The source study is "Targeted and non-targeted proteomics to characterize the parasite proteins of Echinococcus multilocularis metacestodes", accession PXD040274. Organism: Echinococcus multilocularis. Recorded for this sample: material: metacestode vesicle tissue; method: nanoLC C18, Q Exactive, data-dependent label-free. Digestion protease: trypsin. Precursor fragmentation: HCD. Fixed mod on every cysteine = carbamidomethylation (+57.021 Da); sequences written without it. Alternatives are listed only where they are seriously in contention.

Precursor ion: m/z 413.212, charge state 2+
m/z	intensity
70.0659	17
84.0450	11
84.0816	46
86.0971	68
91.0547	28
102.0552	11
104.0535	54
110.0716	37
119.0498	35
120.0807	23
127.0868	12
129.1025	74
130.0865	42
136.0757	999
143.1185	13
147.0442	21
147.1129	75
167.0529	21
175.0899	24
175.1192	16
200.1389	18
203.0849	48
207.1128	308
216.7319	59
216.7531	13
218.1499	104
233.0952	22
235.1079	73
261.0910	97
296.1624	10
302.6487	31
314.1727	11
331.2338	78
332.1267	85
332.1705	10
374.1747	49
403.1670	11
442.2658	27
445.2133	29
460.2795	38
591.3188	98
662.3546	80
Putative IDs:
- YAMELAK [confident, 99%]
Mods: none
Calculated monoisotopic mass: 824.4102 Da
Explained intensity: 88%
Bonds covered: 6 of 6
From protein: Glutamate dehydrogenase (A0A068Y8H1)
Order taken from the database: none
Interpreted peaks: y1 = 147.1129, y2 = 218.1499, y3 = 331.2338, y4 = 460.2795, y5 = 591.3188, y5^2 = 296.1624, y6 = 662.3546, b2 = 235.1079, y1-H2O = 129.1025, y1-NH3 = 130.0865, y2-H2O = 200.1389, y4-H2O = 442.2658, a2 = 207.1128, int AM-CO = 175.0899, int AM = 203.0849, int ME-CO = 233.0952, int ME = 261.0910, int ELA = 314.1727, int AME = 332.1267, int MEL = 374.1747, int AMEL = 445.2133, immonium E-H2O = 84.0450, immonium K-NH3 = 84.0816, immonium L/I = 86.0971, immonium E = 102.0552, immonium M = 104.0535, immonium Y = 136.0757